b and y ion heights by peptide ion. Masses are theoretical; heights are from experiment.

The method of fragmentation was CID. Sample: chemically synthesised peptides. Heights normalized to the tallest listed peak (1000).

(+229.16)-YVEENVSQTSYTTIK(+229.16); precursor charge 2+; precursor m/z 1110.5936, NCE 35
376.276 <450> "y1"
393.234 <250> "b1"
489.360 <200> "y2"
492.302 <300> "b2"
590.407 <300> "y3"
621.345 <400> "b3"
691.455 <400> "y4"
750.387 <350> "b4"
800.425 <50> "y12^2+"
854.518 <450> "y5"
864.430 <850> "b5"
914.481 <100> "y14^2+"
941.551 <400> "y6"
963.498 <1000> "b6"
1042.598 <500> "y7"
1050.531 <350> "b7"
1170.657 <200> "y8"
1178.589 <200> "b8"
1257.689 <1000> "y9"
1279.637 <250> "b9"
1356.757 <250> "y10"
1366.669 <150> "b10"
1470.800 <400> "y11"
1529.732 <100> "b11"
1599.843 <400> "y12"
1630.780 <200> "b12"
1728.885 <350> "y13"
1731.828 <100> "b13"
1827.954 <300> "y14"
1844.911 <300> "b14"

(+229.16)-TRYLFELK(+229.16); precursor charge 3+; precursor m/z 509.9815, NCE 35
188.642 <20> "y1^2+"
244.163 <180> "b2^2+"
245.184 <20> "y2^2+"
325.695 <90> "b3^2+"
331.218 <40> "b1"
376.276 <680> "y1"
382.237 <100> "b4^2+"
383.239 <40> "y4^2+"
455.771 <220> "b5^2+"
487.319 <30> "b2"
489.360 <1000> "y2"
520.292 <480> "b6^2+"
521.313 <340> "y6^2+"
576.834 <190> "b7^2+"
599.363 <50> "y7^2+"
618.402 <450> "y3"
650.382 <160> "b3"
763.466 <40> "b4"
765.471 <240> "y4"
878.555 <50> "y5"
910.535 <30> "b5"
1039.577 <70> "b6"
1041.618 <50> "y6"
1152.661 <30> "b7"

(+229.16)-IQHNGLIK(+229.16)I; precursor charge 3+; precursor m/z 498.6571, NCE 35
304.690 <95> "b3^2+"
343.254 <14> "b1"
361.711 <392> "b4^2+"
386.778 <41> "y5^2+"
390.222 <1000> "b5^2+"
443.800 <27> "y6^2+"
446.764 <716> "b6^2+"
471.313 <230> "b2"
503.306 <41> "b7^2+"
512.329 <27> "y7^2+"
602.444 <784> "y3"
608.372 <230> "b3"
715.528 <108> "y4"
772.549 <216> "y5"
886.592 <41> "y6"
892.520 <14> "b6"

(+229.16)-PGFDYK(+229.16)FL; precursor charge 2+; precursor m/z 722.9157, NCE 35
384.244 <50> "b2"
531.313 <80> "b3"
583.834 <430> "b6^2+"
636.428 <80> "y3"
646.340 <1000> "b4"
657.368 <560> "b7^2+"
799.492 <910> "y4"
809.403 <50> "b5"
914.518 <140> "y5"
1061.587 <50> "y6"
1118.608 <60> "y7"

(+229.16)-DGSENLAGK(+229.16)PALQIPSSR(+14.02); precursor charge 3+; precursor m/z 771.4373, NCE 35
230.629 <40> "y4^2+"
345.197 <70> "b1"
443.261 <30> "y8^2+"
460.251 <120> "y4"
489.251 <20> "b3"
491.788 <10> "y9^2+"
573.336 <50> "y5"
618.293 <80> "b4"
665.872 <1000> "b9^2+"
670.417 <60> "y10^2+"
698.927 <80> "y11^2+"
701.394 <70> "y6"
714.398 <30> "b10^2+"
732.336 <80> "b5"
734.446 <120> "y12^2+"
749.917 <120> "b11^2+"
790.988 <30> "y13^2+"
806.459 <130> "b12^2+"
814.478 <70> "y7"
845.420 <80> "b6"
848.009 <120> "y14^2+"
870.488 <410> "b13^2+"
885.515 <20> "y8"
912.531 <70> "y15^2+"
916.457 <90> "b7"
927.030 <370> "b14^2+"
956.047 <40> "y16^2+"
973.479 <50> "b8"
975.557 <20> "b15^2+"
982.568 <580> "y9"
984.557 <300> "y17^2+"
1019.073 <30> "b16^2+"
1062.589 <40> "b17^2+"
1330.737 <20> "b9"
1396.847 <20> "y11"

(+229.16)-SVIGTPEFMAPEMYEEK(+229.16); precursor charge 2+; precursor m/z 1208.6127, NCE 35
376.276 <70> "y1"
416.271 <210> "b2"
505.318 <110> "y2"
529.355 <270> "b3"
586.376 <280> "b4"
634.361 <80> "y3"
687.424 <600> "b5"
797.424 <120> "y4"
865.404 <20> "y12^2+"
913.519 <180> "b7"
928.465 <200> "y5"
1057.507 <30> "y6"
1060.588 <210> "b8"
1154.560 <1000> "y7"
1191.628 <170> "b9"
1225.597 <350> "y8"
1262.665 <360> "b10"
1356.638 <230> "y9"
1488.761 <60> "b12"
1503.706 <210> "y10"
1619.801 <30> "b13"
1632.749 <40> "y11"
1729.802 <870> "y12"
1782.864 <20> "b14"
1830.849 <70> "y13"
1887.871 <250> "y14"
1911.907 <40> "b15"

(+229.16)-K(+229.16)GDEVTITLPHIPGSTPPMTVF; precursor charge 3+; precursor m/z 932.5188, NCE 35
380.242 <105> "b3^2+"
444.763 <53> "b4^2+"
494.297 <53> "b5^2+"
544.821 <105> "b6^2+"
587.428 <53> "b1"
594.296 <53> "y5"
601.363 <184> "b7^2+"
642.326 <263> "y12^2+"
651.887 <184> "b8^2+"
691.348 <790> "y6"
708.429 <421> "b9^2+"
747.395 <53> "y14^2+"
756.956 <79> "b10^2+"
759.477 <79> "b3"
792.396 <53> "y7"
825.485 <579> "b11^2+"
854.461 <26> "y16^2+"
879.428 <79> "y8"
882.027 <1000> "b12^2+"
888.519 <26> "b4"
904.984 <53> "y17^2+"
959.064 <79> "b14^2+"
987.588 <26> "b5"
1002.580 <79> "b15^2+"
1033.502 <474> "y10"
1053.104 <816> "b16^2+"
1101.630 <53> "b17^2+"
1146.586 <53> "y11"
1201.719 <79> "b7"
1215.677 <342> "b19^2+"
1266.201 <211> "b20^2+"
1302.767 <53> "b8"
1315.735 <53> "b21^2+"
1380.698 <158> "y13"
1415.851 <211> "b9"
1763.047 <26> "b12"

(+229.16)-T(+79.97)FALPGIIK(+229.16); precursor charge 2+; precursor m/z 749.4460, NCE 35
376.276 <200> "y1"
411.184 <180> "b1"
489.360 <180> "y2"
558.253 <40> "b2"
602.444 <50> "y3"
629.290 <300> "b3"
659.465 <60> "y4"
742.374 <200> "b4"
756.518 <1000> "y5"
869.602 <250> "y6"
896.448 <20> "b6"
940.639 <190> "y7"
1009.532 <60> "b7"
1087.708 <380> "y8"
1122.616 <90> "b8"

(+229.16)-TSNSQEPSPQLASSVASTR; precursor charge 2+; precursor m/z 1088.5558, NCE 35
331.218 <20> "b1"
363.199 <20> "y3"
418.250 <30> "b2"
434.236 <30> "y4"
532.293 <60> "b3"
533.304 <40> "y5"
602.320 <20> "y12^2+"
619.325 <70> "b4"
620.336 <50> "y6"
707.368 <90> "y7"
747.383 <220> "b5"
778.405 <120> "y8"
779.397 <30> "y15^2+"
876.426 <700> "b6"
891.489 <80> "y9"
973.479 <30> "b7"
1019.548 <20> "y10"
1060.511 <160> "b8"
1116.601 <230> "y11"
1203.633 <40> "y12"
1285.622 <60> "b10"
1300.686 <1000> "y13"
1398.706 <80> "b11"
1429.728 <130> "y14"
1469.743 <70> "b12"
1556.775 <20> "b13"
1557.787 <40> "y15"
1643.807 <10> "b14"
1644.819 <60> "y16"
1742.876 <30> "b15"
1758.862 <30> "y17"
1813.913 <20> "b16"
1845.894 <50> "y18"

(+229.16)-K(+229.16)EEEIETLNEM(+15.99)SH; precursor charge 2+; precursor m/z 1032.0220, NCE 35
587.428 <143> "b1"
633.230 <286> "y5"
659.369 <143> "b7^2+"
715.911 <143> "b8^2+"
716.471 <428> "b2"
772.932 <571> "b9^2+"
837.454 <857> "b10^2+"
845.513 <286> "b3"
847.361 <286> "y7"
910.971 <857> "b11^2+"
954.487 <1000> "b12^2+"
974.556 <571> "b4"
976.404 <143> "y8"
1087.640 <428> "b5"
1089.488 <143> "y9"
1216.682 <857> "b6"
1317.730 <428> "b7"
1430.814 <571> "b8"
1544.857 <428> "b9"
1673.900 <428> "b10"

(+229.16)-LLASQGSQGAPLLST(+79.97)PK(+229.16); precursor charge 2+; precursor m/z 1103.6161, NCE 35
343.254 <30> "b1"
376.276 <71> "y1"
456.338 <81> "b2"
473.328 <1000> "y2"
527.375 <101> "b3"
614.407 <50> "b4"
654.343 <20> "y3"
660.860 <20> "y10^2+"
704.376 <10> "y11^2+"
741.375 <61> "y4"
742.466 <131> "b5"
799.488 <61> "b6"
854.459 <61> "y5"
875.951 <10> "y15^2+"
886.520 <91> "b7"
932.493 <20> "y16^2+"
967.543 <61> "y6"
1014.578 <232> "b8"
1064.595 <323> "y7"
1071.600 <333> "b9"
1135.633 <20> "y8"
1142.637 <707> "b10"
1192.654 <71> "y9"
1239.689 <20> "b11"
1352.774 <162> "b12"
1407.745 <30> "y11"
1464.766 <61> "y12"
1465.858 <444> "b13"
1552.890 <81> "b14"
1679.857 <30> "y14"
1733.904 <20> "b15"
1750.894 <20> "y15"
1863.978 <10> "y16"